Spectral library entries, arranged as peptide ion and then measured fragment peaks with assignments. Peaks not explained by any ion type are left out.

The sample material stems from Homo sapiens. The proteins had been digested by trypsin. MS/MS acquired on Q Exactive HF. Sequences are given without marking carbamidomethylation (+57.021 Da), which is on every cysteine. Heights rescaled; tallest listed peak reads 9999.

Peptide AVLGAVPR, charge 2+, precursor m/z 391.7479
m/z 143.118 (9999) a2+
m/z 171.113 (4738) b2+
m/z 175.119 (1306) y1+
m/z 242.149 (530) int LGA
m/z 255.145 (2876) y2-NH3+
m/z 272.171 (1084) y2+
m/z 371.242 (514) y3+
m/z 442.276 (1942) y4+
m/z 499.299 (9086) y5+
m/z 612.384 (7939) y6+
Certainty: firm